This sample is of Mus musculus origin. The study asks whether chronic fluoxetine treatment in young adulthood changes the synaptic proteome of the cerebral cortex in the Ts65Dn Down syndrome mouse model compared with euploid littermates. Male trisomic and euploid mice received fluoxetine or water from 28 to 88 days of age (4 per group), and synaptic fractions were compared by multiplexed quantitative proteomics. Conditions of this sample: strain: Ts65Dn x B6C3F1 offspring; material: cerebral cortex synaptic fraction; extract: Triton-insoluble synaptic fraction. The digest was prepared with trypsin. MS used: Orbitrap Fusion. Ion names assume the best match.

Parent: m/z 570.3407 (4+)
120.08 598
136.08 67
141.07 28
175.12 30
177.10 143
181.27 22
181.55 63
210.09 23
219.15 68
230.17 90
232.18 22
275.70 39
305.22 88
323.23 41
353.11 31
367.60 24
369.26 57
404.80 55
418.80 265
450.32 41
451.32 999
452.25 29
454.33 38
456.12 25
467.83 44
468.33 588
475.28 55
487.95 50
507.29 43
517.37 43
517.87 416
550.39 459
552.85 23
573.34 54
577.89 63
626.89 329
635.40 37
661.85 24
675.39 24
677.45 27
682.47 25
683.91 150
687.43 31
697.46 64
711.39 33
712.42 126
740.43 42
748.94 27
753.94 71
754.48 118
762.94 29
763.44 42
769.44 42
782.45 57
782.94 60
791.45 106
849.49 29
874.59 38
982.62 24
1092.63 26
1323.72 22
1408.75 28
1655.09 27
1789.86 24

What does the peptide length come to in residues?
13 amino acid residues.

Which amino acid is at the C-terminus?
Residue: lysine (K).

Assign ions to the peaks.
120.08 imm. F, 275.70 y2²⁺, 305.22 tag ion, 369.26 b1²⁺, 418.80 b2²⁺, 451.32 y1, 468.33 b3²⁺, 517.87 b4²⁺, 550.39 y2, 626.89 b6²⁺, 675.39 b7-NH3²⁺, 683.91 b7²⁺, 697.46 y3, 712.42 b8²⁺, 753.94 b9-H2O²⁺, 754.48 y4, 762.94 b9²⁺, 763.44 b9²⁺ iso1, 782.45 b10-H2O²⁺, 782.94 b10-NH3²⁺, 791.45 b10²⁺

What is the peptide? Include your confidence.
1) (+304.21)-K(+304.21)VVVCDNGTGFVK(+304.21), probability 99%

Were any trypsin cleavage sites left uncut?
1, namely after K1.

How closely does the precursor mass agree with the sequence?
Referenced to the computed m/z of 570.3407, the error is 0.0 ppm.